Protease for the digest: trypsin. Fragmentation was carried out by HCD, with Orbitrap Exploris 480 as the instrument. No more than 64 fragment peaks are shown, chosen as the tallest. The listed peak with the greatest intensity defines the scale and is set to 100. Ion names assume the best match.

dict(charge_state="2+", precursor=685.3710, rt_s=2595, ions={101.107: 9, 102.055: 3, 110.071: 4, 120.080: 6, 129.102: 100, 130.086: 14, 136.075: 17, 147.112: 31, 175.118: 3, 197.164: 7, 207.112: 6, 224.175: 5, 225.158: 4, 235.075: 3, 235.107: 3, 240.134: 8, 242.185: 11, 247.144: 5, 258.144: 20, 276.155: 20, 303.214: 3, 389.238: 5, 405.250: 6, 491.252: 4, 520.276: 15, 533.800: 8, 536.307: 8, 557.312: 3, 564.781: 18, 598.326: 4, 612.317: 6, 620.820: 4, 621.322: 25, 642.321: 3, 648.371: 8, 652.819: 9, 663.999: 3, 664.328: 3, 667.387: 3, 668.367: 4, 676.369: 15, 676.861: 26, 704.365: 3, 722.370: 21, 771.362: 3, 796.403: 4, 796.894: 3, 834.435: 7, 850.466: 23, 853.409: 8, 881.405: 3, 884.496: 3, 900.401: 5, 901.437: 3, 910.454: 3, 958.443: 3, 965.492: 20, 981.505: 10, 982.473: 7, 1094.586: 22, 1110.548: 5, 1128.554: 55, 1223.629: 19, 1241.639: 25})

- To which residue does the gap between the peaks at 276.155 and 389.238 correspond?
  The gap comes to 113.083. The residue that fits is leucine or isoleucine (L/I), residue mass 113.084.

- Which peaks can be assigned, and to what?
  147.11 y1 +K
276.16 y2 +E
389.24 y3 +I
536.31 y4 +F
722.37 y6 +GE
850.47 y7 +K
965.49 y8 +D
1128.55 y9 +Y
564.78 y9++
1241.64 y10 +L
621.32 y10++
242.19 b2 +KL
405.25 b3 +Y
520.28 b4 +D
648.37 b5 +K
834.44 b7 +GE
981.51 b8 +F
491.25 b8++
1094.59 b9 +I
1223.63 b10 +E
612.32 b10++
129.10 y1-H2O
130.09 y1-NH3
258.14 y2-H2O
704.37 y6-H2O
1110.55 y9-H2O
224.18 b2-H2O
225.16 b2-NH3
101.11 a1
676.37 prec-H2O++
676.86 prec-NH3++
102.06 imm E
120.08 imm F
136.08 imm Y

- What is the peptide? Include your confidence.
  KLYDKGEFIEK [0.99]

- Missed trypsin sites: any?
  2, located after K1 and K5.